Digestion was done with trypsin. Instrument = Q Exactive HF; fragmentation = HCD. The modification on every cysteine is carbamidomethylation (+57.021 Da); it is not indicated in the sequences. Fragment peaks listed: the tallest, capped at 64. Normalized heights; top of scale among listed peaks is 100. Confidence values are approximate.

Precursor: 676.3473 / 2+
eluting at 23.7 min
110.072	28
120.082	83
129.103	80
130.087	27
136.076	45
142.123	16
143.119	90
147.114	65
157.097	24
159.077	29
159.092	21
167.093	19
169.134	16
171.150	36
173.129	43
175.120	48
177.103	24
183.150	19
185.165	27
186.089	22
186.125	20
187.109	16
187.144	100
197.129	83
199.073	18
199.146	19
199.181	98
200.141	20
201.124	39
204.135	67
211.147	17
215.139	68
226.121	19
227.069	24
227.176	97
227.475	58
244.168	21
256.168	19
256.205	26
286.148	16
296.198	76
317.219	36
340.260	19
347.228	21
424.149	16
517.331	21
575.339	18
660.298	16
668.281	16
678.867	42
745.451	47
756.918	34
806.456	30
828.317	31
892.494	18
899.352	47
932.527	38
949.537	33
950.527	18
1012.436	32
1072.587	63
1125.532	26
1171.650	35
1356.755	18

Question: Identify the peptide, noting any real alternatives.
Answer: LLLLACGDDYAK
Estimated confidence: 0.99

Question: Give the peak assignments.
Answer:
| m/z | ion |
|---|---|
| 199.181 | a2 |
| 227.176 | b2 |
| 129.103 | y1-H2O |
| 147.114 | y1 |
| 899.352 | y8 |
| 136.076 | Imm-Y |
| 201.124 | y2-NH3 |
| 1012.436 | y9 |
| 828.317 | y7 |
| 130.087 | y1-NH3 |
| 1125.532 | y10 |
| 200.141 | y2-H2O |
| 340.260 | b3 |
| 668.281 | y6 |

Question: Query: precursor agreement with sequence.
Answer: The theoretical m/z is 676.3499, which gives an error of -3.9 ppm.